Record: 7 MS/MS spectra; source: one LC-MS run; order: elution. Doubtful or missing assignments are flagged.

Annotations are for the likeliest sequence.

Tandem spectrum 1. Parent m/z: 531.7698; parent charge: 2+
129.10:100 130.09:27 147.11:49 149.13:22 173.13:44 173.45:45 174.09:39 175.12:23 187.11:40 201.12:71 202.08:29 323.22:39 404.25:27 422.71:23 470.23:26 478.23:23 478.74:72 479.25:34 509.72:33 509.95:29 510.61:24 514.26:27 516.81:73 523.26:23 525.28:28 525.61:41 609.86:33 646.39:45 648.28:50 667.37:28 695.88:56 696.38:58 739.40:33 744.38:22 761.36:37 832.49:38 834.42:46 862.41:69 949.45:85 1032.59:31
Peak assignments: y1-H2O (129.10), y1-NH3 (130.09), y1 (147.11), a2 (173.13), b2 (201.12), y7-H2O 2+ (422.71), parent-NH3 2+ (523.26), y5 (648.28), y6 (761.36), y7 (862.41), y8 (949.45)
Top candidate: ISTLNEEEK (confidence 0.95)
Formula: C44H75N11O19
Share of listed intensity explained: 35%
Source protein: threonine ammonia-lyase (ilvA, A0ABV1DEB0)

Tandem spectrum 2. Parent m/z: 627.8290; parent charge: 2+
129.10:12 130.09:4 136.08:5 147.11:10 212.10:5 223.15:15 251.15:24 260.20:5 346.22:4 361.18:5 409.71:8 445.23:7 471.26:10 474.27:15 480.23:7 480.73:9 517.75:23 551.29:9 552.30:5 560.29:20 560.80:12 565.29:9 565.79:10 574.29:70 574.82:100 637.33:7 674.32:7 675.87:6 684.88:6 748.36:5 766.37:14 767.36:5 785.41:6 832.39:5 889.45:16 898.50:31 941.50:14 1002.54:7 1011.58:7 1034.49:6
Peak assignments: -
Top candidate: not identified

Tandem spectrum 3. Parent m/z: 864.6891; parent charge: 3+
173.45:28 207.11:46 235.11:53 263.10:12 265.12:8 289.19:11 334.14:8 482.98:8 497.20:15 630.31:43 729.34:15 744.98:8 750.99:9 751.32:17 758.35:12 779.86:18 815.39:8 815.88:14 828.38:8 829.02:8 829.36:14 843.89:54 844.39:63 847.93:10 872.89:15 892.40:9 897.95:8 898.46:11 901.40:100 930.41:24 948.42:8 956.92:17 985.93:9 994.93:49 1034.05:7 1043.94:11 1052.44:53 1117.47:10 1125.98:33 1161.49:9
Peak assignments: -
Top candidate: unidentified

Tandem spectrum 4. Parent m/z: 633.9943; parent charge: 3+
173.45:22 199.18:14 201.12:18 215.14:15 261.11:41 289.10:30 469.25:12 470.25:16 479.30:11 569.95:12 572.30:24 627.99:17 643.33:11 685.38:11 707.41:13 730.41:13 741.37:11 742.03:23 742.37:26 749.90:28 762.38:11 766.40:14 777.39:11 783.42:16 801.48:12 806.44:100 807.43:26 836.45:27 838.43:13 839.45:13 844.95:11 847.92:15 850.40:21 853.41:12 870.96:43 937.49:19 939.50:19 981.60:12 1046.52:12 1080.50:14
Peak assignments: -
Top candidate: not identified

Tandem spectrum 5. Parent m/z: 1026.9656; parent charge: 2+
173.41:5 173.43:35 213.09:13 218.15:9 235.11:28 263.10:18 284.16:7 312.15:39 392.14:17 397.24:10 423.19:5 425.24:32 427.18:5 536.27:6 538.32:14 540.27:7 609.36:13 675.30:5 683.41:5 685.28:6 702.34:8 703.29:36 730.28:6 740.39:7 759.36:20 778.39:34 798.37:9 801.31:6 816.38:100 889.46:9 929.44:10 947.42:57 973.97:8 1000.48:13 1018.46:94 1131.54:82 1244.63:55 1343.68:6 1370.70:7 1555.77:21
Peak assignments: -
Top candidate: no reliable match

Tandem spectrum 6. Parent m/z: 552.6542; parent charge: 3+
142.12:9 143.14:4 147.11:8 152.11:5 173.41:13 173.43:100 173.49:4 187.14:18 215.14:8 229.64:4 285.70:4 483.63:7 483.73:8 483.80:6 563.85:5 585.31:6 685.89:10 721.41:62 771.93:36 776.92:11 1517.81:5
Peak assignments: y1 (147.11), a2 (187.14), b2 (215.14), y9 2+ (563.85), y11 2+ (685.89), y12 2+ (721.41), y13 2+ (771.93)
Top candidate: LTAEDWLRLLNALK (confidence 0.90)
Formula: C76H126N20O21
Share of listed intensity explained: 44%
Source protein: TadZ-like receiver domain-containing protein (CLOSTASPAR_02755, C0D0G9)

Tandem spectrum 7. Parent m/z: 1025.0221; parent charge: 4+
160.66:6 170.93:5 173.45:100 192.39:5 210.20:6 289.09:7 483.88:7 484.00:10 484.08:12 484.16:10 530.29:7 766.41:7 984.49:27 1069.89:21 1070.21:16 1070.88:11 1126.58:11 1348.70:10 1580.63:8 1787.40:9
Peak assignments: -
Top candidate: unassigned

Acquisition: Anaerobic cultures treated 4 h with 50 µM urolithin M6 or DMSO; cells pelleted, PBS-washed, sonicated in Tris/NaCl lysis buffer with protease inhibitors; soluble proteins analysed by untargeted LC-MS/MS on an Orbitrap Fusion. Sample conditions: material: cell lysate; treatment: vehicle (DMSO); time: 4 h. Protease for the digest: trypsin. What were the spectra measured on? Orbitrap Fusion.